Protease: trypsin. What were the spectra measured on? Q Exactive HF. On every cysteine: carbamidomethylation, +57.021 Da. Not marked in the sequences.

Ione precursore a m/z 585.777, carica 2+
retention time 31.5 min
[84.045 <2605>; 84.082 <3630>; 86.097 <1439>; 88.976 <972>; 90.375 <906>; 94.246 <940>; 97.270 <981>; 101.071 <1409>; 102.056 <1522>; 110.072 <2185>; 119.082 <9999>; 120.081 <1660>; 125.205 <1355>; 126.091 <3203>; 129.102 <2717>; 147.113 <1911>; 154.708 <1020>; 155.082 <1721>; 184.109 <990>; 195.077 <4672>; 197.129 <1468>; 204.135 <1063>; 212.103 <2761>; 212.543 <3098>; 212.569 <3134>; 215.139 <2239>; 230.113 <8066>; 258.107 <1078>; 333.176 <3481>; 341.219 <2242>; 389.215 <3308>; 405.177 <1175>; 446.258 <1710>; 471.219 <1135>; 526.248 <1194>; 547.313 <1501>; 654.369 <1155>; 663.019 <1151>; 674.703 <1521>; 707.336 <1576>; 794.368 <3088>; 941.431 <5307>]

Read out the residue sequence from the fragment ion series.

The neutral mass of the precursor (m/z 585.777, 2+) is 1169.539 Da.

Take water plus a proton (19.018) as the start and read the y series from the C-terminus:
y1 147.113: +128.095 = K
y? 333.176: +186.063 = possibly W, or A + D, or E + G (order not shown)
y? 446.258: +113.082 = L/I
y? 547.313: +101.055 = T
y? 707.336: +160.023 = C(+57.02)
y? 794.368: +87.032 = S
y? 941.431: +147.063 = F
Interval from the last y ion to the full peptide (MH+): 229.12 = possibly Q + T (order not shown)

Together the steps give [229.12]FSCTL[186.063]K, with each open stretch written as its mass. Leu and Ile weigh the same, so both are written L.

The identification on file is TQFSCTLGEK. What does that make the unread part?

229.12 Da is TQ, whose residues add up to 229.106.
186.063 Da is GE, whose residues add up to 186.064.
The whole peptide comes to 1169.539 Da, against 1169.539 measured.

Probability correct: 99%
Peaks accounted for: {"84.045": "immonium E-H2O", "84.082": "immonium K-NH3", "86.097": "immonium L/I", "101.071": "immonium Q", "102.056": "immonium E", "120.081": "immonium F", "129.102": "y1-H2O", "147.113": "y1", "212.103": "b2-H2O", "230.113": "b2", "333.176": "y3", "446.258": "y4", "471.219": "y8++", "526.248": "y9-H2O++", "547.313": "y5", "707.336": "y6", "794.368": "y7", "941.431": "y8"}